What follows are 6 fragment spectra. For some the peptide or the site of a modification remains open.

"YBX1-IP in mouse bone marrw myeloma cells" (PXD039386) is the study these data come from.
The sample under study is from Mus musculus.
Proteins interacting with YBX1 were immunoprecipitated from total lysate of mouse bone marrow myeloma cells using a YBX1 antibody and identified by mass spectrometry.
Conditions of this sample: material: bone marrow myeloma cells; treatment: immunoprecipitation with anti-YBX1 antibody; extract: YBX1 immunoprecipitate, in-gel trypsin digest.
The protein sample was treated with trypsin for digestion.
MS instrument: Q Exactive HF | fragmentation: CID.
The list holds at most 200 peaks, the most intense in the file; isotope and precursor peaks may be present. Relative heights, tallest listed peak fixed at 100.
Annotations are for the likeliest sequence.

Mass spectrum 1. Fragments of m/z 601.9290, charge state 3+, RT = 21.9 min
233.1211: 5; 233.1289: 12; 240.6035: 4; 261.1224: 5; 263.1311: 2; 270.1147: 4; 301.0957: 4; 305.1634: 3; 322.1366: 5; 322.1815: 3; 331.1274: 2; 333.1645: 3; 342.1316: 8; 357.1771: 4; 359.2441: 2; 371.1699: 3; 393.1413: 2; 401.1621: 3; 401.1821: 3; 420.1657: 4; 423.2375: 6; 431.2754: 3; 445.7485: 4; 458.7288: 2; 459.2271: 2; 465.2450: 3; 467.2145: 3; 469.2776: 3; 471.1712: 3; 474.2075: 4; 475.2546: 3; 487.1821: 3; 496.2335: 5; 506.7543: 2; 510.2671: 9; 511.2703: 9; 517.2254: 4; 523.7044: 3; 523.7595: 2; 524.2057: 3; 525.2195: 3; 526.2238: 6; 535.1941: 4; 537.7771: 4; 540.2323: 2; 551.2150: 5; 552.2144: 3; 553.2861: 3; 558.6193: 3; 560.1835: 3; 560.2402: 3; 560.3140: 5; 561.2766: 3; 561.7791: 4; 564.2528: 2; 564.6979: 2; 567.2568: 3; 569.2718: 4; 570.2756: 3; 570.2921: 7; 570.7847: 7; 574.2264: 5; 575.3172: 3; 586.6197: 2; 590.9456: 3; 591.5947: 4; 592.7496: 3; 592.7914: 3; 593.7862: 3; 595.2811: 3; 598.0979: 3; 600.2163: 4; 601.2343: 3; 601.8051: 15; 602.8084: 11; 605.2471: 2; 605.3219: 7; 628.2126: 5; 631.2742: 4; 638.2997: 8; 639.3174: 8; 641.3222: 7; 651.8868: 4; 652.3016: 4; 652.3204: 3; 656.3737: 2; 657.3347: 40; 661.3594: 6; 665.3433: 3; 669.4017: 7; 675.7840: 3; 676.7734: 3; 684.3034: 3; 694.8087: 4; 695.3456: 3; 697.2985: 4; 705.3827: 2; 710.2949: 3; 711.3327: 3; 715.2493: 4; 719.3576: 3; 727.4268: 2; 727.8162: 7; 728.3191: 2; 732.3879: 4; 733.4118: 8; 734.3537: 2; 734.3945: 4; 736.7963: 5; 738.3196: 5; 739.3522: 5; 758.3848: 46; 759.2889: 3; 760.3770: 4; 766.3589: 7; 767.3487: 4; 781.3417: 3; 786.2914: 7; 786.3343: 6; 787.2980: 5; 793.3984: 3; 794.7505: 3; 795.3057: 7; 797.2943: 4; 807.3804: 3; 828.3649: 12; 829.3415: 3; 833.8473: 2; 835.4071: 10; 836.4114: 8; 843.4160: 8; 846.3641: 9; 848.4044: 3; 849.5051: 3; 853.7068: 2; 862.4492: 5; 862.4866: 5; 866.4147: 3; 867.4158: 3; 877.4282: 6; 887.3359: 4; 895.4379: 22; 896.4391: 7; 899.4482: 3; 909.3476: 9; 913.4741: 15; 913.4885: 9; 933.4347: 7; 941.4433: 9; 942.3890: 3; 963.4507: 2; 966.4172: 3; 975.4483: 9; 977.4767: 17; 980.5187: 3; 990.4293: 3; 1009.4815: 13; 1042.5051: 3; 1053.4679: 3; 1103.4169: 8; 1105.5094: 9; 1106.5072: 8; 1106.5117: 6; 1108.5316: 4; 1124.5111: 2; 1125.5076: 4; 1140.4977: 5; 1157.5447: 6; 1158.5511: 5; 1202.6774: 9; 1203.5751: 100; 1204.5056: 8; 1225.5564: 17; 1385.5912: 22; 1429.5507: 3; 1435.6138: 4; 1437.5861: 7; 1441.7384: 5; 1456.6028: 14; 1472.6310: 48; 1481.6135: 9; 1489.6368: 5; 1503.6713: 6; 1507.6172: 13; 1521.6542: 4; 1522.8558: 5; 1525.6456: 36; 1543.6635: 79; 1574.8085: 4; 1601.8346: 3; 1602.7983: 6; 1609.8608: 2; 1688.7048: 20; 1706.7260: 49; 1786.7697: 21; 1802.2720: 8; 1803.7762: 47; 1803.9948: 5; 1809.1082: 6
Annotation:
y2: 322.1815
y3: 423.2375
y4: 510.2671
y5: 657.3347
y6: 758.3848
y7: 895.4379
y8: 1009.4815
y9: 1124.5111
y10: 1225.5564
y11: 1385.5912
y12: 1472.6310
y13: 1543.6635
y14: 1706.7260
b2: 261.1224
b7: 795.3057
b8: 909.3476
b9^2: 523.7044
b10^2: 574.2264
y2-NH3: 305.1634
y5-H2O: 639.3174
y7-H2O: 877.4282
y8-H2O^2: 496.2335
y11-H2O^2: 684.3034
y12-H2O^2: 727.8162
y13-H2O: 1525.6456
y14-H2O: 1688.7048
b4-H2O: 401.1821
a2: 233.1289
p: 1803.7762
internal TDN: 331.1274
b9^2 isotope: 524.2057
y12-H2O^2 isotope: 728.3191
y7 isotope: 896.4391
Leading candidate: PYASC(+57.02)TDNHTFSTFR
Reliability: confident
PTMs: carbamidomethylation on C5 | Bonds covered: 13 of 14 | Observed mass: 1802.765 Da

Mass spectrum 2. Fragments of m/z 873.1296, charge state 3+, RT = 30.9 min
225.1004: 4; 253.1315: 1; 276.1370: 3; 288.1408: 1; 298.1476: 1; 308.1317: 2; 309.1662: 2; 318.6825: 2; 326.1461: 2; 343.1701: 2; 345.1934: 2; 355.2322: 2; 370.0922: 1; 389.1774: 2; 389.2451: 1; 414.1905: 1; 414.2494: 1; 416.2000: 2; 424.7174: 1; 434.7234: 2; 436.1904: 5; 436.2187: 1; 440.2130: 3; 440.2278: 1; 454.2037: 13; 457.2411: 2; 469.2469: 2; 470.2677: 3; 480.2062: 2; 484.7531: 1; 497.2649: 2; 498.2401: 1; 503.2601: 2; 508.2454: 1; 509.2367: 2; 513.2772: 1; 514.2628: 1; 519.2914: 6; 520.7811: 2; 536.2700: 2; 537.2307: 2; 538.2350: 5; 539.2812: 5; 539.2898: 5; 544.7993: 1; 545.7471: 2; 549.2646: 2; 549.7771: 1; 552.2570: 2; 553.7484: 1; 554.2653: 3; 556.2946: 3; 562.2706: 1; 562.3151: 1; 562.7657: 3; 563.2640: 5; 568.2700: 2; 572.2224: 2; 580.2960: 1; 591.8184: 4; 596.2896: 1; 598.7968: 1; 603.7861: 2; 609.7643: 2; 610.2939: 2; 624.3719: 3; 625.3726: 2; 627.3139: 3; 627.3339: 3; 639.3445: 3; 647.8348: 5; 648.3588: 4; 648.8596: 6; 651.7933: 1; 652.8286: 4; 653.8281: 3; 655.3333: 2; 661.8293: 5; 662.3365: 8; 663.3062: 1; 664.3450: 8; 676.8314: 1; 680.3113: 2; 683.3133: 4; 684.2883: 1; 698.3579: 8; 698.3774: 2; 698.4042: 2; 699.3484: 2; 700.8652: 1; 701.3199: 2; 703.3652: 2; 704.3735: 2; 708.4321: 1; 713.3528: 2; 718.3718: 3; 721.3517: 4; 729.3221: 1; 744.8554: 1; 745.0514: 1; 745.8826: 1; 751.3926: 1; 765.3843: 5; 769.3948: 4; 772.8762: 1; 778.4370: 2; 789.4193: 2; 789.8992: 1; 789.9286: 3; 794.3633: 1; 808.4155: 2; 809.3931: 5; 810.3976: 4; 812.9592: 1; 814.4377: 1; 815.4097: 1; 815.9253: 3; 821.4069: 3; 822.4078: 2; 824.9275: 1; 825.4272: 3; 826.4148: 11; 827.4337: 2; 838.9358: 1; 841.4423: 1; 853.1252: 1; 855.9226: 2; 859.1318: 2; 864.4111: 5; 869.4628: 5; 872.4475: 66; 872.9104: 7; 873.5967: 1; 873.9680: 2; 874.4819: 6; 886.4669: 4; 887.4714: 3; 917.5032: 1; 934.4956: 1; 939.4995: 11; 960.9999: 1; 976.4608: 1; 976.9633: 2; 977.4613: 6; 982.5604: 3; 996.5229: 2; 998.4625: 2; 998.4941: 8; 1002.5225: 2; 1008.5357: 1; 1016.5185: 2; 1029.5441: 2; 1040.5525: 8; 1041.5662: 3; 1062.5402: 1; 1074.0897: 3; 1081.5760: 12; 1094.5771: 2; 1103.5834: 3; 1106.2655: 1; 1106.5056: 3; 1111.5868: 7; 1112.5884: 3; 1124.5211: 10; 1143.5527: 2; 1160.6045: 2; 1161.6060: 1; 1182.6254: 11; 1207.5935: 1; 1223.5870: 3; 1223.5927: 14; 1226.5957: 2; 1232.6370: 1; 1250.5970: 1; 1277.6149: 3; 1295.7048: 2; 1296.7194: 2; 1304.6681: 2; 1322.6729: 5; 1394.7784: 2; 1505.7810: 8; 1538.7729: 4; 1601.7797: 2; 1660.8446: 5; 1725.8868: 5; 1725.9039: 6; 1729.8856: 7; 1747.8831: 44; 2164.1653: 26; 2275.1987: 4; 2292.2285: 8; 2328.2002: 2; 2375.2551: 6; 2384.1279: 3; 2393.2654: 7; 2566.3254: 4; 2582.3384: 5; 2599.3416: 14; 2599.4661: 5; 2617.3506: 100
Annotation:
y3: 469.2469
y5: 627.3139
y6: 698.3579
y7: 826.4148
y8: 939.4995
y9: 1040.5525
y9^2: 520.7811
y10: 1111.5868
y10^2: 556.2946
y11: 1182.6254
y11^2: 591.8184
y12: 1295.7048
y12^2: 648.3588
y13: 1394.7784
y20: 2164.1653
y21: 2292.2285
y22: 2393.2654
b2: 225.1004
b3: 326.1461
b4: 454.2037
b5^2: 276.1370
b6: 664.3450
b7: 765.3843
b9^2: 498.2401
b10: 1124.5211
b10^2: 562.7657
b11: 1223.5927
b12: 1322.6729
b12^2: 661.8293
b13^2: 718.3718
b15^2: 789.4193
y5-NH3: 610.2939
y7-H2O: 808.4155
y7-NH3: 809.3931
y10-NH3: 1094.5771
y12-H2O^2: 639.3445
y20-NH3^2: 1074.0897
y21-NH3: 2275.1987
y22-H2O: 2375.2551
b3-H2O: 308.1317
b4-H2O: 436.1904
b8-H2O^2: 424.7174
b9-H2O: 977.4613
b10-H2O: 1106.5056
b11-NH3^2: 603.7861
b12-H2O: 1304.6681
b12-H2O^2: 652.8286
b16-H2O: 1660.8446
a3: 298.1476
p: 2617.3506
internal VIAA: 355.2322
y12^2 isotope: 648.8596
b12^2 isotope: 662.3365
y7-NH3 isotope: 810.3976
y10 isotope: 1112.5884
y12 isotope: 1296.7194
Leading candidate: SHTQPITTEEVVIAATLQASAH(+57.02)QK
Reliability: leaning
Observed mass: 2616.367 Da

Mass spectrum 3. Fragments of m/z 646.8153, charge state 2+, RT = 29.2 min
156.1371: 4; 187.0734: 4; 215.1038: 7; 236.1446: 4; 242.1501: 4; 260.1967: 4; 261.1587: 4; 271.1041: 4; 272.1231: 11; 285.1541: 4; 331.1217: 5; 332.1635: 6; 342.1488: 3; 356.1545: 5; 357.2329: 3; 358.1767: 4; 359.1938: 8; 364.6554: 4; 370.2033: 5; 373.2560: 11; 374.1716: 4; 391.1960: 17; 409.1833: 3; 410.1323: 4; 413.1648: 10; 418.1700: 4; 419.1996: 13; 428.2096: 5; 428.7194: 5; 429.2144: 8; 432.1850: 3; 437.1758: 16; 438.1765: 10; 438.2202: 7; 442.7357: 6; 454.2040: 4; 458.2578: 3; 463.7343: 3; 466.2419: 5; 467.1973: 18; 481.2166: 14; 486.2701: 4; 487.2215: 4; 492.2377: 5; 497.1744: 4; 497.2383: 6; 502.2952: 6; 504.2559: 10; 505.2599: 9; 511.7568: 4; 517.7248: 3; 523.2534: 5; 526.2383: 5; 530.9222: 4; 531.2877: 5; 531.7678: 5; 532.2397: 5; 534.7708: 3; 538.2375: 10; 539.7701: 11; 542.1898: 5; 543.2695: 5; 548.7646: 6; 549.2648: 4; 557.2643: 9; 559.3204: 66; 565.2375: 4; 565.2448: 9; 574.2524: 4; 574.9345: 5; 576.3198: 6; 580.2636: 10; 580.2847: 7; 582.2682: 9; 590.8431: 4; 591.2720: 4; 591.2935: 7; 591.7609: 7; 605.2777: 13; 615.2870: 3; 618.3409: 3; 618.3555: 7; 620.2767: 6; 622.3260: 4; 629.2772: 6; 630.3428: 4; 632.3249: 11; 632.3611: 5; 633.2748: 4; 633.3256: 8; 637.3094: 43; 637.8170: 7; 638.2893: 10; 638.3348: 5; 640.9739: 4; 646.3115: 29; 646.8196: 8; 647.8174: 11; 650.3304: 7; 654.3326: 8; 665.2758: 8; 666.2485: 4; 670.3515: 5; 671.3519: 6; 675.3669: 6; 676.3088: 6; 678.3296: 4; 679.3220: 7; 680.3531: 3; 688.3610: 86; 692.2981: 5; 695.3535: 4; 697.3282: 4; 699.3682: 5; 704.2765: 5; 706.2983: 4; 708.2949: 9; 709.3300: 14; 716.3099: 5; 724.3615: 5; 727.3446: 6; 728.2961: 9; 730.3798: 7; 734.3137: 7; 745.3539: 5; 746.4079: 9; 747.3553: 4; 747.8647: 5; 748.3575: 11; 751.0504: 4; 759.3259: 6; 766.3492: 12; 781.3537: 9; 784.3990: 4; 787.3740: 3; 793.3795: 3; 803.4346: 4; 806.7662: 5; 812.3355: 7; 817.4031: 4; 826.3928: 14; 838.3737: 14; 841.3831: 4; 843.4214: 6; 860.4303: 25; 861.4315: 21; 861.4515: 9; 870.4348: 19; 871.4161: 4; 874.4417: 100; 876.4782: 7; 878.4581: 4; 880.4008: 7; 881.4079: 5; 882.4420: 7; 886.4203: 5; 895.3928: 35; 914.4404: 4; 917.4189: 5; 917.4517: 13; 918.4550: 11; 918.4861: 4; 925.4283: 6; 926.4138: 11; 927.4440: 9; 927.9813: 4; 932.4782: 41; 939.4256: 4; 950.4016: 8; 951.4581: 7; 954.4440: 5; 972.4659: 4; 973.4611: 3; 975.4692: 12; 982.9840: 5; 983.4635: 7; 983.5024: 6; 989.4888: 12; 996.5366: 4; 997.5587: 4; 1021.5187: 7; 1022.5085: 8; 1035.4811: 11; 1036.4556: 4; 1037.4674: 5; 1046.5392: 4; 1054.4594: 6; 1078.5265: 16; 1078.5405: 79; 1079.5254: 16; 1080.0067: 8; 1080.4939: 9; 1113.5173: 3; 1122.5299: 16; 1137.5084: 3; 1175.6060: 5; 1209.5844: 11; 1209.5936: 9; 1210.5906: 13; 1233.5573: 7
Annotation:
y3: 373.2560
y4: 502.2952
y5: 559.3204
y6: 688.3610
y7: 874.4417
y8: 1021.5187
y9: 1078.5265
y9^2: 539.7701
b2: 215.1038
b3: 272.1231
b4: 419.1996
b5: 605.2777
b6: 734.3137
y6-H2O: 670.3515
y7-H2O^2: 428.7194
y7-NH3^2: 429.2144
b6-H2O: 716.3099
a4: 391.1960
p^2: 646.8196
y9 isotope: 1079.5254
Leading candidate: DVGFWEGEVVR
Reliability: confident
PTMs: none | Bonds covered: 7 of 10 | Observed mass: 1291.616 Da

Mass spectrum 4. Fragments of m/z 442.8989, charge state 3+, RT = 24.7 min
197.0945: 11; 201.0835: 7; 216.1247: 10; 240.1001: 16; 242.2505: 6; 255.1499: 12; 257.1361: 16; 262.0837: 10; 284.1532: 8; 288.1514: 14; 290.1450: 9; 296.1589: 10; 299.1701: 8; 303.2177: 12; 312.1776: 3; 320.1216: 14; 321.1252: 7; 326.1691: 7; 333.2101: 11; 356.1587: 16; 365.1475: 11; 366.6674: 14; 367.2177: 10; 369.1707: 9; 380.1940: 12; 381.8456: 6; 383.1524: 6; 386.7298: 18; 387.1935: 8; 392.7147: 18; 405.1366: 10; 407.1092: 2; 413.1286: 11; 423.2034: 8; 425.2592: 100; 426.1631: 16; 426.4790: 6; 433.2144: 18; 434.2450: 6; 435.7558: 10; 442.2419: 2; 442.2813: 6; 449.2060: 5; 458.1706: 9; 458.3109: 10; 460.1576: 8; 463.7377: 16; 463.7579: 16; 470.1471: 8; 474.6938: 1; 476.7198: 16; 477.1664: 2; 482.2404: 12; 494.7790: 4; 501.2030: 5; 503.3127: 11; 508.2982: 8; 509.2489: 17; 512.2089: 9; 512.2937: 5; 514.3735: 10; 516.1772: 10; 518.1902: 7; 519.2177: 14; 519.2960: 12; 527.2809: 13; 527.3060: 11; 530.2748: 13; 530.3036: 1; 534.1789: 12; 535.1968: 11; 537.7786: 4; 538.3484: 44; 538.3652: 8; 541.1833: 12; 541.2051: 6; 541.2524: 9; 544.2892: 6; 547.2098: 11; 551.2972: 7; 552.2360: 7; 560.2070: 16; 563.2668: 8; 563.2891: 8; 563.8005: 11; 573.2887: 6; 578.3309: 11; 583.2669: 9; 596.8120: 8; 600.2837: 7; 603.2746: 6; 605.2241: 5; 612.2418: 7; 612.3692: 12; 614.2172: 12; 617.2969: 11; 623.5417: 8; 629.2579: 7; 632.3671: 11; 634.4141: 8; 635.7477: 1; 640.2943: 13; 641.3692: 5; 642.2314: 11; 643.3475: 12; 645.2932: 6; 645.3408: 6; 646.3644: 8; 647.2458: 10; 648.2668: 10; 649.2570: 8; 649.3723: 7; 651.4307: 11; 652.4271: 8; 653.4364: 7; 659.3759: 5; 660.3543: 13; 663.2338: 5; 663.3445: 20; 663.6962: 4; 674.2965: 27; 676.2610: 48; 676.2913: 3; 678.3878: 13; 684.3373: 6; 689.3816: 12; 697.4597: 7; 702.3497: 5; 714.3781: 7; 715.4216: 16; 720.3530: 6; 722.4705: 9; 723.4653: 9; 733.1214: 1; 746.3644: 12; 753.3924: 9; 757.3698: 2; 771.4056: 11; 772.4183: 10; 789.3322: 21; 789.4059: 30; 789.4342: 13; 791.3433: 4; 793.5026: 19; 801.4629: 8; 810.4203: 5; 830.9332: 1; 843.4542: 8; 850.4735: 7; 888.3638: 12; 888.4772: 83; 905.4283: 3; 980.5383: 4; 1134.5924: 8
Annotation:
y2: 312.1776
y3: 425.2592
y4: 538.3484
y5: 651.4307
y6: 722.4705
y7: 793.5026
y9^2: 519.2960
b4: 405.1366
b5: 534.1789
b6: 605.2241
b7: 676.2610
b8: 789.3322
y5-NH3: 634.4141
b5-H2O: 516.1772
a7: 648.2668
Leading candidate: GYS(-18.01)DEAALILHR
Reliability: tentative
Alternatives: GYSDE(-18.01)AALILHR (doubtful); GYSD(-18.01)EAALILHR (doubtful)
The doubt is over which residue is modified.
Observed mass: 1325.675 Da

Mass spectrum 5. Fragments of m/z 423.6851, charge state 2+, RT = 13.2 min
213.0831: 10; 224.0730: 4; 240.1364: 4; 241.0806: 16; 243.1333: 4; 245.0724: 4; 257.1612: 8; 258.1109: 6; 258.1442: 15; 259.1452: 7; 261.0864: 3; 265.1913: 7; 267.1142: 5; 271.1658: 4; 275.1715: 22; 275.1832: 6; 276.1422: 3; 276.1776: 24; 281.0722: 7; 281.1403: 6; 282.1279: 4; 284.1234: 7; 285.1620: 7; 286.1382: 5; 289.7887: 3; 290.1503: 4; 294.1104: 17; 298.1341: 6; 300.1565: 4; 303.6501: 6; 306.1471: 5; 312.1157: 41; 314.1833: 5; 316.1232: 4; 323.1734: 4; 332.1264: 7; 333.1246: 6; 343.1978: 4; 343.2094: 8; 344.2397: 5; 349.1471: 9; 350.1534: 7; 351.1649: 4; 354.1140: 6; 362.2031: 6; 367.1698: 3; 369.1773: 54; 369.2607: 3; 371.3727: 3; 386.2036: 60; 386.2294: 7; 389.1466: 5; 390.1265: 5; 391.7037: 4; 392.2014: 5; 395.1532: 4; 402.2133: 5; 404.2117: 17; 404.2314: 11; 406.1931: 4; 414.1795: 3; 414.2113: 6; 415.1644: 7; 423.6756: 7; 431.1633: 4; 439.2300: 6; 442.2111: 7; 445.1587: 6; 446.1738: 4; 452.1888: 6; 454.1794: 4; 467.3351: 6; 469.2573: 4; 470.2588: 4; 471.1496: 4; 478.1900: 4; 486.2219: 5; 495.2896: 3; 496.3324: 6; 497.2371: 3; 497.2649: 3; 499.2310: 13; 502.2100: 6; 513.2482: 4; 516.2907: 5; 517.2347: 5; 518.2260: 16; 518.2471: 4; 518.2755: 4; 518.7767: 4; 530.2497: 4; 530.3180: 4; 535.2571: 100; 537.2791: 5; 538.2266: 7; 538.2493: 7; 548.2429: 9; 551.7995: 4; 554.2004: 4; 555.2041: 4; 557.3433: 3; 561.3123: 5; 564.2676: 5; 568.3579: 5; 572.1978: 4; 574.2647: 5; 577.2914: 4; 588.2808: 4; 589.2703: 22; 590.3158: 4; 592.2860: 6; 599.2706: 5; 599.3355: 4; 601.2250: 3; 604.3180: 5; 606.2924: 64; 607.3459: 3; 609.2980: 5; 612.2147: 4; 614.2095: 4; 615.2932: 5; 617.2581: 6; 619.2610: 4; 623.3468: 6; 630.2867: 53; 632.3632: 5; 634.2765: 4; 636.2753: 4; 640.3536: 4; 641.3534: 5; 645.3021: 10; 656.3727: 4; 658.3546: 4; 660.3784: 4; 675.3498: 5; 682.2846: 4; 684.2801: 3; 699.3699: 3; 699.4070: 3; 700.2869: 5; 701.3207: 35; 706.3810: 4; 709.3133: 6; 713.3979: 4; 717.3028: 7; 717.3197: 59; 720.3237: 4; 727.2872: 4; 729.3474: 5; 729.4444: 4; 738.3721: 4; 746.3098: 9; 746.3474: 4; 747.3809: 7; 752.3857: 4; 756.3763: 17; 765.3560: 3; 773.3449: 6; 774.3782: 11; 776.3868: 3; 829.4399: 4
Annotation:
y2: 275.1715
y3: 386.2036
y6: 717.3197
b3: 332.1264
b5: 572.1978
y2-H2O: 257.1612
y2-NH3: 258.1442
y3-NH3: 369.1773
y4-H2O: 497.2371
y6-NH3: 700.2869
b5-H2O: 554.2004
p-NH3^2: 415.1644
Leading candidate: EAMEQ(-17.03)QK
Reliability: doubtful
Observed mass: 845.356 Da

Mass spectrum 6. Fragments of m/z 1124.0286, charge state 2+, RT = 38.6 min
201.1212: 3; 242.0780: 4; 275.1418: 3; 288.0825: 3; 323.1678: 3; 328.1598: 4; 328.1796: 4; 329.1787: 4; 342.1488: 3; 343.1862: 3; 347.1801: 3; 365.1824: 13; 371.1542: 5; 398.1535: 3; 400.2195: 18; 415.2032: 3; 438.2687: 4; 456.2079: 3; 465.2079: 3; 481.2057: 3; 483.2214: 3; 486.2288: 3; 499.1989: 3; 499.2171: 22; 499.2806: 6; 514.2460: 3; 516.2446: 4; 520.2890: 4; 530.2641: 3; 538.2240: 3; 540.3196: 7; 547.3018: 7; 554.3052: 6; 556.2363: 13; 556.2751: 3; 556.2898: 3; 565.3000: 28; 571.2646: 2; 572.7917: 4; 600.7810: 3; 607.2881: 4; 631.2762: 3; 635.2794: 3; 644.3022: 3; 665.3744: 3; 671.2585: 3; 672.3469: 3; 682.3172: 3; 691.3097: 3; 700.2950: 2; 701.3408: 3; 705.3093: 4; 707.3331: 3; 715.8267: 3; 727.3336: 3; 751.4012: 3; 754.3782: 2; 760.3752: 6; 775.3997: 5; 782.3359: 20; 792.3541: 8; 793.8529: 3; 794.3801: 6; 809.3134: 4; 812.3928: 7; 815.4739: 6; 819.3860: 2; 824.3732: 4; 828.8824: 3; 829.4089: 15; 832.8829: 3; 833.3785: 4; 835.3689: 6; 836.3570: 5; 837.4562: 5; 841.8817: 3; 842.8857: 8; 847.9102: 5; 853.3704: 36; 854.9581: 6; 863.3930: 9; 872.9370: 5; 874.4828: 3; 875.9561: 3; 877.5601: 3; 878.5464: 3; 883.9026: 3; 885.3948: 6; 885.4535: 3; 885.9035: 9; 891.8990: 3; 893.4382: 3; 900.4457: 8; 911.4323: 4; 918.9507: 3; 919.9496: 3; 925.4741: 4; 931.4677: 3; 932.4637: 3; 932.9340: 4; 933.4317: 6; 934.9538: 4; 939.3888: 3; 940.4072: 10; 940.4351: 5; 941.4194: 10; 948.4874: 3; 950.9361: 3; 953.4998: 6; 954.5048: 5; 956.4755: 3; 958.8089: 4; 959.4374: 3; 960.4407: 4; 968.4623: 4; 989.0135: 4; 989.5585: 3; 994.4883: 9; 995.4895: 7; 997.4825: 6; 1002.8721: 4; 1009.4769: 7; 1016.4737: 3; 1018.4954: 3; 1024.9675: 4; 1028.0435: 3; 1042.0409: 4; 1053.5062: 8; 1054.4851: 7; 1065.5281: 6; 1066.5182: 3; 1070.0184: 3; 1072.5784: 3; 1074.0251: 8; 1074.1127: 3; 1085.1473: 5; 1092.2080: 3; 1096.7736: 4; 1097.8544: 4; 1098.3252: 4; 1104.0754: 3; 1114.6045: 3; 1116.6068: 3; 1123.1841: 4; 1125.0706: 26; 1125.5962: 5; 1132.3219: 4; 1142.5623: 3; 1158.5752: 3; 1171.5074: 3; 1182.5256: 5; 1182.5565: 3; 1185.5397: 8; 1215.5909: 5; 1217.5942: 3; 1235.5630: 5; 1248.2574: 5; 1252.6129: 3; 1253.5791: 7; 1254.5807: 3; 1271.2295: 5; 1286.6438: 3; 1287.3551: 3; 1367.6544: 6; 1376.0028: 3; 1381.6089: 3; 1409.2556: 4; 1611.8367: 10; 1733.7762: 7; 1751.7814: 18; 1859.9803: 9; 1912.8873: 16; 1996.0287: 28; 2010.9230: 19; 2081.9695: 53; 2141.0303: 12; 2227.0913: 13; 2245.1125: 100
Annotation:
y3: 365.1824
y5: 565.3000
y7: 751.4012
y10: 994.4883
y11: 1065.5281
b6: 499.2171
b7: 556.2363
b9: 782.3359
b10: 853.3704
b11: 940.4072
b13: 1182.5256
b14: 1253.5791
b16: 1381.6089
b22: 2010.9230
b23: 2081.9695
b6-H2O: 481.2057
b7-H2O: 538.2240
b8-H2O: 635.2794
b10-H2O: 835.3689
b14-H2O: 1235.5630
b20-H2O: 1751.7814
internal SLQA: 400.2195
y10 isotope: 995.4895
b14 isotope: 1254.5807
Leading candidate: GDPAGTGPEASLEAGADSVSLQAF
Reliability: fairly confident
PTMs: none | Bonds covered: 13 of 23 | Observed mass: 2246.043 Da